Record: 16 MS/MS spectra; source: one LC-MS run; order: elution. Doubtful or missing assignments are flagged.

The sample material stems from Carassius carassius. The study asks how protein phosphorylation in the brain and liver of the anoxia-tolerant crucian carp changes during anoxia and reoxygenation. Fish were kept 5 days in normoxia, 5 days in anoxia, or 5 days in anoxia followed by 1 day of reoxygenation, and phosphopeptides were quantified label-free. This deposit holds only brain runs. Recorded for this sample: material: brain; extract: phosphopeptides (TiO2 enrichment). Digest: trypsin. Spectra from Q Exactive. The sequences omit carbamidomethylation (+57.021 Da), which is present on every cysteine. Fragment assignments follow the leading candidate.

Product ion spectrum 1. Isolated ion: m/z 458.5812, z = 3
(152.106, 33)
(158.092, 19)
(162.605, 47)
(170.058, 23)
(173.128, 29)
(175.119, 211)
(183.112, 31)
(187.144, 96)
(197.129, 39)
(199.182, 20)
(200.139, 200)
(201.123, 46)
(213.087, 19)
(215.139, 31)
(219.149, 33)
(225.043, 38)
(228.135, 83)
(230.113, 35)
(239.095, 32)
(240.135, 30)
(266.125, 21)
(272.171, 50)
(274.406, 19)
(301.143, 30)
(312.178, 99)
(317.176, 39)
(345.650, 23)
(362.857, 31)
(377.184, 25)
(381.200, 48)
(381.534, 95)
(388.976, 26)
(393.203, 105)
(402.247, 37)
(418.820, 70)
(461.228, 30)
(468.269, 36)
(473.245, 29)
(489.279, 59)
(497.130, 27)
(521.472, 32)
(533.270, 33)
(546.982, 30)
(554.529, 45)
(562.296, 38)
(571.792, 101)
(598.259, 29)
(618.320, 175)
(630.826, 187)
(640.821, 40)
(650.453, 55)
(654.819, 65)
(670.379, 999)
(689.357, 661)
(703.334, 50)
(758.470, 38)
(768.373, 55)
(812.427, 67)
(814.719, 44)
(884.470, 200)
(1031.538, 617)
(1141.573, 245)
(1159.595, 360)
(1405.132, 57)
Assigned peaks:
ion	m/z
y6	670.379
y9	1031.538
y10	1159.595
y1	175.119
y8	884.470
y11++	630.826
y7++	393.203
y10-NH3++	571.792
a2	187.144
y7-NH3	768.373
y2	272.171
b2-H2O	197.129
y4-NH3	468.269
internal TQ	230.113
b2	215.139
internal TQF	377.184
y1-NH3	158.092
Peptide matches:
1. LTQFVDGQGRPR [secure, 99%]
Modifications: none
Molecular formula: C59H96N20O18
Error: +0.5 ppm
Matched intensity: 51%

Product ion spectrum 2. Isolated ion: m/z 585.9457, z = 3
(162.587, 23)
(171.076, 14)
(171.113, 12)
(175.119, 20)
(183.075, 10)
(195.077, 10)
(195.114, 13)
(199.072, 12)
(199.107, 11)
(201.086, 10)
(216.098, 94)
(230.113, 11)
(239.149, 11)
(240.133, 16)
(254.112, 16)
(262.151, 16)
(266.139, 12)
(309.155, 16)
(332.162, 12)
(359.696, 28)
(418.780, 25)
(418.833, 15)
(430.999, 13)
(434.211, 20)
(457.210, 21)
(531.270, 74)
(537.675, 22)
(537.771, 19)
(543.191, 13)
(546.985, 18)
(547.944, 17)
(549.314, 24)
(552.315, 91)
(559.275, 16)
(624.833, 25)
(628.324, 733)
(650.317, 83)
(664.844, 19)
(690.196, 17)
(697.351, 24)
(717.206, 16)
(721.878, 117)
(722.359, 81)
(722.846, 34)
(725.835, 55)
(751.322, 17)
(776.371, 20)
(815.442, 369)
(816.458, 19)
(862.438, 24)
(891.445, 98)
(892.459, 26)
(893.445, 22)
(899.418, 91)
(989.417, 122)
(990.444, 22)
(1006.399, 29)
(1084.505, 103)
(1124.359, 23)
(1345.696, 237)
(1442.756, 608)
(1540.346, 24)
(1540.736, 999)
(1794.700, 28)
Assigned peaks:
ion	m/z
y14	1540.736
y6	628.324
y14-H3PO4	1442.756
y13-H3PO4	1345.696
y14-H3PO4++	721.878
y9-H3PO4	891.445
b2	216.098
internal PPTQK	552.315
y5	531.270
y12-H3PO4++	624.833
y7-H3PO4	697.351
y1	175.119
internal NPP	309.155
internal PP	195.114
y5++	266.139
internal PT-CO	171.113
b2-NH3	199.072
internal PT	199.107
internal TQ	230.113
Peptide matches:
1. TNPPTQKPPS(ph)PPMAGR [secure, 99%]
Modifications: phosphorylation on S10
Molecular formula: C72H119N22O25PS
Error: -1.3 ppm
Matched intensity: 66%

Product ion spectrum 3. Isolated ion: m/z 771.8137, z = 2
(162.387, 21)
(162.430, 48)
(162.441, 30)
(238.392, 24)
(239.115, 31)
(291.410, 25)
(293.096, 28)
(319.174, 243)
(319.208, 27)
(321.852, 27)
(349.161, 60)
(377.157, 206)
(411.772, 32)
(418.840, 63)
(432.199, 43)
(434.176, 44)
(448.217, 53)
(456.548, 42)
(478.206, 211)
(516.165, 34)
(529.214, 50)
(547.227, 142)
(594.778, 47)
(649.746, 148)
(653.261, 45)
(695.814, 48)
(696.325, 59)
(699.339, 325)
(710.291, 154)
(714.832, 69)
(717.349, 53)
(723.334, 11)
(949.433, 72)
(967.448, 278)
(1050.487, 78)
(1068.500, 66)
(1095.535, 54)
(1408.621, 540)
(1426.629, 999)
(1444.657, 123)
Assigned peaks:
ion	m/z
y9-H3PO4	967.448
y3	319.174
b4	478.206
b3	377.157
b6-H2O	710.291
b5-H2O	547.227
y10-H3PO4	1068.500
a3	349.161
y7-H3PO4	717.349
y4	448.217
Peptide matches:
1. (pyro)-QQHTSYS(ph)SLESRG [uncertain, 50%]
2. (pyro)-QQHTS(ph)YSSLESRG [outside chance, 25%]
3. (pyro)-QQHTSYSS(ph)LESRG [outside chance, 10%]
Protein match: Protein lin-7 homolog (lin7b, A0A6P6JSC9)

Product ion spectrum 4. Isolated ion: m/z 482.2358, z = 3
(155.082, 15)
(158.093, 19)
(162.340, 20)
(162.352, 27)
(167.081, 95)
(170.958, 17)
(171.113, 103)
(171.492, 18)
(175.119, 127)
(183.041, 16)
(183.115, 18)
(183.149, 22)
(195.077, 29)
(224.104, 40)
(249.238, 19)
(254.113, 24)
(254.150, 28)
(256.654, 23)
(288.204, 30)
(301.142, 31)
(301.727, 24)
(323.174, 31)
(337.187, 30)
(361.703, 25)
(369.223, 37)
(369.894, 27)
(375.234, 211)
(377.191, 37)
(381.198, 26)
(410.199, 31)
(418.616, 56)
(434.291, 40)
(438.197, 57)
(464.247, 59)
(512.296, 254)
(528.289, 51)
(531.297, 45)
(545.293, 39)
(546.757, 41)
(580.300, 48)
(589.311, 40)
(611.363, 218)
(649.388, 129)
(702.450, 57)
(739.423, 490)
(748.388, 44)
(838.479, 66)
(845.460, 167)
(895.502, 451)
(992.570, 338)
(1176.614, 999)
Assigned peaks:
ion	m/z
y11-H3PO4	1176.614
y6	739.423
y8	895.502
y9	992.570
y4	512.296
y5	611.363
y3	375.234
y1	175.119
b2	171.113
y7	838.479
y10-H3PO4++	531.297
y2	288.204
internal PGV	254.150
y6-NH3++	361.703
y4++	256.654
y1-NH3	158.093
internal PG	155.082
Peptide matches:
1. GLDS(ph)PGVQVHSLR [secure, 99%]
Modifications: phosphorylation on S4
Molecular formula: C58H98N19O22P
Error: -1.1 ppm
Matched intensity: 70%

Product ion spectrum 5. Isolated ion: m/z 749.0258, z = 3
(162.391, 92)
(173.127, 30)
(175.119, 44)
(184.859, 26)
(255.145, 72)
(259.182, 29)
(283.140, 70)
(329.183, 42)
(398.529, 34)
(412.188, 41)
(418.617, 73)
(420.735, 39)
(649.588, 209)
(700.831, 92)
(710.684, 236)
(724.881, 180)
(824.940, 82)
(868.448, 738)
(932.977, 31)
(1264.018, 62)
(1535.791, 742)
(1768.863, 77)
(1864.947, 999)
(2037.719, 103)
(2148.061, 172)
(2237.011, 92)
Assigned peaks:
ion	m/z
y17	1864.947
y14	1535.791
y16++	868.448
y13++	724.881
y15++	824.940
b4-H3PO4	283.140
y1	175.119
y17++	932.977
Peptide matches:
1. GGS(ph)VESLSGRPQFLASSDSKR [probable, 90%]
Modifications: phosphorylation on S3
Molecular formula: C90H150N29O36P
Error: +0.9 ppm
Matched intensity: 65%
Protein match: Mitogen-activated protein kinase kinase kinase 7 (LOC113062779, A0A6P6LVM7)

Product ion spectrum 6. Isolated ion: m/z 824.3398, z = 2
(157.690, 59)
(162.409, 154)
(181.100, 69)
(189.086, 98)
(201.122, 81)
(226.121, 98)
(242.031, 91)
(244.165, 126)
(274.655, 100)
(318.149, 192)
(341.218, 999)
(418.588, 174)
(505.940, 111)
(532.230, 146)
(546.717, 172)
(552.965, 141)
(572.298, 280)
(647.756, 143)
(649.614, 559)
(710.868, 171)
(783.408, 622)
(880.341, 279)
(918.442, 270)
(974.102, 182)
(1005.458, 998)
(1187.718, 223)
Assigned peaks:
ion	m/z
y3	341.218
y10	1005.458
y6	572.298
y9	918.442
y2	244.165
b2	189.086
Peptide matches:
1. TSTS(ph)WSSCVSGSPPK [uncertain, 40%]
2. TST(ph)SWSSCVSGSPPK [uncertain, 40%]

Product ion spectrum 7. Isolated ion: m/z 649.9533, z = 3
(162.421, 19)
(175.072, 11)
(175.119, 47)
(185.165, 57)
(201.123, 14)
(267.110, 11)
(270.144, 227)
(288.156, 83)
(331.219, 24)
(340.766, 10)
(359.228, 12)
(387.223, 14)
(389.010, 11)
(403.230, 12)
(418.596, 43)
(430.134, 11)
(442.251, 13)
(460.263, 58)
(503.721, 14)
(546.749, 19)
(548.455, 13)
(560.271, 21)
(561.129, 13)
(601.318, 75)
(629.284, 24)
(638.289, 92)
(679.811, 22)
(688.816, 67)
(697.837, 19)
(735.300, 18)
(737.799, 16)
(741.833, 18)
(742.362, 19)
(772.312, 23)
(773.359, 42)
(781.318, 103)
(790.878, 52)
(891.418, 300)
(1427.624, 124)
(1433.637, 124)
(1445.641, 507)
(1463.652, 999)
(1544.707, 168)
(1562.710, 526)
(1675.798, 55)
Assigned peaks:
ion	m/z
y13-H3PO4	1463.652
y14-H3PO4	1562.710
y7	891.418
b3-H2O	270.144
y13++	781.318
y11-H3PO4++	638.289
b3	288.156
y12-H3PO4++	688.816
y3	460.263
y15-H3PO4	1675.798
y1	175.119
y2	331.219
y13-H2O++	772.312
y9++	560.271
y6-H2O	742.362
y12++	737.799
internal SL	201.123
b4	387.223
y8++	503.721
y3-H2O	442.251
a4	359.228
b2	175.072
Peptide matches:
1. SSLVSTS(ph)SLDMGQDERR [uncertain, 55%]
2. SSLVSTSS(ph)LDMGQDERR [uncertain, 40%]
Protein match: Rap guanine nucleotide exchange factor 2 (LOC113057582, A0A6P6LAJ3)

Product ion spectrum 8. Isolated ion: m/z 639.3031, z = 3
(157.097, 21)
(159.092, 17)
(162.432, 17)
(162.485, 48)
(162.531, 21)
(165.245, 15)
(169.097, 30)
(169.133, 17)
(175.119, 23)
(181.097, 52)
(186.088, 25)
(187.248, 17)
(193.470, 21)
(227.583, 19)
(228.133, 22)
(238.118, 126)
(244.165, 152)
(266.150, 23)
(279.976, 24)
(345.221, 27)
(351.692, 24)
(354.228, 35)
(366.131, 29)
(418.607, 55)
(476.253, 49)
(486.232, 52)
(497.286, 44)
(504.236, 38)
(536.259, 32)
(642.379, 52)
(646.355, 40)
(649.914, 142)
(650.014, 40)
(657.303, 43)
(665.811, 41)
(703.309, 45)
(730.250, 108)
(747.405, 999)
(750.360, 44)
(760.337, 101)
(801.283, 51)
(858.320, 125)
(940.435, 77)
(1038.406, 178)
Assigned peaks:
ion	m/z
y7	747.405
b9-H2O	1038.406
y2	244.165
b7	858.320
b5	730.250
b7-H3PO4	760.337
b6	801.283
b6-H3PO4	703.309
b10-H3PO4++	536.259
internal VG	157.097
Peptide matches:
1. RYS(ph)DQAGPTIPSVGYPK [probable, 85%]
Modifications: phosphorylation on S3
Molecular formula: C82H127N22O29P
Error: -0.1 ppm
Matched intensity: 57%

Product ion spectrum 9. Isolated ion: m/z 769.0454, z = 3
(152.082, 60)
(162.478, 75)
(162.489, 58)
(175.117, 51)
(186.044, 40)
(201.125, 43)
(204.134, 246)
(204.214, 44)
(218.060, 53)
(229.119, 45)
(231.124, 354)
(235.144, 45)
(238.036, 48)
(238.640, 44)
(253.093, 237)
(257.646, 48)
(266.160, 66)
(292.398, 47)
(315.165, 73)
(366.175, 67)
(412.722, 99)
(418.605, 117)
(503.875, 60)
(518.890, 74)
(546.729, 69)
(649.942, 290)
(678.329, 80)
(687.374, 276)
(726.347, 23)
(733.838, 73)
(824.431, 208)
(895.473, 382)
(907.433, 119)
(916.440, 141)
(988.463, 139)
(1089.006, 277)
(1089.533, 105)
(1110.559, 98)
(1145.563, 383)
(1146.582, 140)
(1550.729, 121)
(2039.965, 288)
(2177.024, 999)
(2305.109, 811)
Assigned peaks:
ion	m/z
y19	2177.024
parent	2305.109
y11	1145.563
y9	895.473
y18	2039.965
y19++	1089.006
y7	687.374
y2	204.134
internal HD	253.093
y8	824.431
b7	916.440
b15-H2O++	907.433
y8++	412.722
y3-NH3	315.165
internal HDI	366.175
b2	266.160
internal DI	229.119
y19+++	726.347
Peptide matches:
1. KHDIYVCMISYAHNVAAQGK [probable, 90%]
Modifications: only the fixed ones
Molecular formula: C101H157N29O29S2
Error: +0.0 ppm
Matched intensity: 67%

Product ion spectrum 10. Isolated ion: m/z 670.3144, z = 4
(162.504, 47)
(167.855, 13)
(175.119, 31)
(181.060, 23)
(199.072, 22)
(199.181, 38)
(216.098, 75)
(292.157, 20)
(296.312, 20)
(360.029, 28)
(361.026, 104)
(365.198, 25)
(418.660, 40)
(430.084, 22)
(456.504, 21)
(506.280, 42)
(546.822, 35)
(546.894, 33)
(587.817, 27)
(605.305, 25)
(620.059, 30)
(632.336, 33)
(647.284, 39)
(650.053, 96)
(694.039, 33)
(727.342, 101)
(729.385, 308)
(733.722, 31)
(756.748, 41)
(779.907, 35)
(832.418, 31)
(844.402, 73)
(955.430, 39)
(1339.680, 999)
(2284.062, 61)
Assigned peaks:
ion	m/z
y6	729.385
b2	216.098
y14++	779.907
y5	632.336
y1	175.119
y6++	365.198
b2-NH3	199.072
Peptide matches:
1. SQS(ph)TEVS(ph)IKGLEVSTKDPSLQER [outside chance, 35%]
2. SQST(ph)EVS(ph)IKGLEVSTKDPSLQER [outside chance, 20%]
3. SQS(ph)T(ph)EVSIKGLEVSTKDPSLQER [outside chance, 15%]

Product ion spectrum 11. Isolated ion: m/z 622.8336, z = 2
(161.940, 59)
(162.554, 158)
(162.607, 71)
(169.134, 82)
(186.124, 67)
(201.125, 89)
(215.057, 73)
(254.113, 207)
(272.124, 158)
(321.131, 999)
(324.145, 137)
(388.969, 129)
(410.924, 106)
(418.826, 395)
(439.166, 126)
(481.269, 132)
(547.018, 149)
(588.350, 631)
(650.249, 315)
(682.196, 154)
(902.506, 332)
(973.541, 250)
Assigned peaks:
ion	m/z
y6	588.350
y9	902.506
y10	973.541
b3-H2O	254.113
b3	272.124
Peptide matches:
1. (ac)-ASAASNLAASIAR [probable, 90%]
Modifications: acetylation on the N-terminus
Molecular formula: C51H89N17O19
Error: +0.5 ppm
Matched intensity: 33%
Protein match: Phosphatidylinositol 5-phosphate 4-kinase type-2 alpha (pip4k2ab, A0A6P6JRM9)

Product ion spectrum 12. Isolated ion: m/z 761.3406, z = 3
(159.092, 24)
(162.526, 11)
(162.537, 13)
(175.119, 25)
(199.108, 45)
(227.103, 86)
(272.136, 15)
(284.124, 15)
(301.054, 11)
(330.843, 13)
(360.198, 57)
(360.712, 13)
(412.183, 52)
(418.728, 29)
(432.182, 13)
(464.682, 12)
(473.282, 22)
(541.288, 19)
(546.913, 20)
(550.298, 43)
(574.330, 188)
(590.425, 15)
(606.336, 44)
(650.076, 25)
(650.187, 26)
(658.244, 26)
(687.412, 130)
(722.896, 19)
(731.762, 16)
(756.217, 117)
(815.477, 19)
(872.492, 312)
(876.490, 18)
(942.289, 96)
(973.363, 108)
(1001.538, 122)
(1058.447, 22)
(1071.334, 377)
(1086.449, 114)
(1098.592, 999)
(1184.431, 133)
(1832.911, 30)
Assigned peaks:
ion	m/z
y10	1098.592
b8	1071.334
y8	872.492
y5	574.330
b9	1184.431
y6	687.412
y9	1001.538
b6	756.217
b9-H3PO4	1086.449
b8-H3PO4	973.363
b7	942.289
internal PE	227.103
y3	360.198
internal PEGQ	412.183
internal PE-CO	199.108
y11++	606.336
b6-H3PO4	658.244
y1	175.119
immonium W	159.092
y4	473.282
y10-NH3++	541.288
y7	815.477
b2	272.136
internal PEG	284.124
Peptide matches:
1. RDS(ph)SDDWEIPEGQITLGQR [uncertain, 50%]
2. RDSS(ph)DDWEIPEGQITLGQR [uncertain, 50%]

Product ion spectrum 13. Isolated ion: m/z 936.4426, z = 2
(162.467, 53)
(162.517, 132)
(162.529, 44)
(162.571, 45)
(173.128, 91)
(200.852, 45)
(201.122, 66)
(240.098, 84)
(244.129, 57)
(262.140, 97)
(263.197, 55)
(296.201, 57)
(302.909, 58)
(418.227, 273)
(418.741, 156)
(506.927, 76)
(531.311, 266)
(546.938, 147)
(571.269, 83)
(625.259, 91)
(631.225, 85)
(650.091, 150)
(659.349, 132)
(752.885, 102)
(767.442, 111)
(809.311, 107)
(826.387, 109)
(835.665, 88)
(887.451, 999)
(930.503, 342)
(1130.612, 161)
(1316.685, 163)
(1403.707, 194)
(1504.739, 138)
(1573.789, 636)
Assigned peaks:
ion	m/z
parent-H3PO4++	887.451
y15-H3PO4	1573.789
y8	930.503
y4	418.227
y5	531.311
y13	1403.707
y12	1316.685
y10	1130.612
y14	1504.739
y7	767.442
y14++	752.885
y2	262.140
a2	173.128
b2	201.122
y2-H2O	244.129
Peptide matches:
1. SLS(ph)TSGESLYHVLGVDK [probable, 85%]
2. S(ph)LSTSGESLYHVLGVDK [outside chance, 10%]
Modifications: phosphorylation on S3
Molecular formula: C78H127N20O31P
Error: -0.4 ppm
Matched intensity: 67%

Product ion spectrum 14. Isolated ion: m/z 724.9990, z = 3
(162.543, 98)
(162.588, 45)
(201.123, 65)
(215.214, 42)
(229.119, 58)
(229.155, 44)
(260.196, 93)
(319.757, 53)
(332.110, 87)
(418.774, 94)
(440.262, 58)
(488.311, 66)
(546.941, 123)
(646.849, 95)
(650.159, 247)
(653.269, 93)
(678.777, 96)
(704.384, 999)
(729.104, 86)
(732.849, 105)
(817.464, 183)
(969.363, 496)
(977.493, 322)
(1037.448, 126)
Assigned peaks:
ion	m/z
y6	704.384
b8	969.363
y8	977.493
y7	817.464
b11++	678.777
b5	653.269
y2	260.196
internal SED	332.110
y4	488.311
internal LS	201.123
b4-H3PO4	440.262
internal LD	229.119
Peptide matches:
1. S(ph)RTLDNSDLNCLSEDLLK [uncertain, 50%]
2. SRT(ph)LDNSDLNCLSEDLLK [outside chance, 35%]

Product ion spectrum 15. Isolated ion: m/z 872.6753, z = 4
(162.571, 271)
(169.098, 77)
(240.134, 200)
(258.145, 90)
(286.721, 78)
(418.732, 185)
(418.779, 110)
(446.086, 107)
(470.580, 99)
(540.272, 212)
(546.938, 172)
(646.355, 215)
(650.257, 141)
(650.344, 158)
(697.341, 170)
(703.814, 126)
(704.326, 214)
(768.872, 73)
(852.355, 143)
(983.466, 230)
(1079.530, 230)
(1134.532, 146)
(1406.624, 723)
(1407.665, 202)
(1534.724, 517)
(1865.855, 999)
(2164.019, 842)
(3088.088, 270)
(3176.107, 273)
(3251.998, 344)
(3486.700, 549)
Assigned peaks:
ion	m/z
y17	1865.855
y13	1406.624
y14	1534.724
b9	1079.530
y5	646.355
b9++	540.272
b12-NH3++	697.341
y13++	703.814
y2-H2O	258.145
internal PA	169.098
Peptide matches:
1. DVMQNHLLQMLSLVAMEKPASTSSDDVRDEK [uncertain, 60%]

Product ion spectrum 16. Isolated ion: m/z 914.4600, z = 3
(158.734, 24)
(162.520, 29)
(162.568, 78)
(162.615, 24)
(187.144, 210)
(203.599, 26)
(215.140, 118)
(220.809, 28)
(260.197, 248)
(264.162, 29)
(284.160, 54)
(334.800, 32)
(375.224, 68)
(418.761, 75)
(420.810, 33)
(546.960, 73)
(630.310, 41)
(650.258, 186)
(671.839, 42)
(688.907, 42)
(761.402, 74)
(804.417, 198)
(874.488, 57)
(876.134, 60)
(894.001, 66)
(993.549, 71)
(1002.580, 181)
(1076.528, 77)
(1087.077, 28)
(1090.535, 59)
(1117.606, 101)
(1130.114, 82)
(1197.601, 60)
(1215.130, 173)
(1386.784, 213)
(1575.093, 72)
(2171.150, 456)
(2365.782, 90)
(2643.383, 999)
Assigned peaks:
ion	m/z
y2	260.197
y13	1386.784
a2	187.144
y9	1002.580
y23-H3PO4++	1215.130
b2	215.140
y10	1117.606
y21++	1130.114
y7	761.402
y18++	993.549
y3	375.224
y8	874.488
b3-H3PO4	284.160
Peptide matches:
1. TLS(ph)TSGESLYHVLGVDKLATVDDIK [uncertain, 60%]
2. TLST(ph)SGESLYHVLGVDKLATVDDIK [outside chance, 15%]
3. TLSTS(ph)GESLYHVLGVDKLATVDDIK [outside chance, 15%]
Protein match: DnaJ homolog subfamily C member 5 (LOC113076448, A0A6P6N773)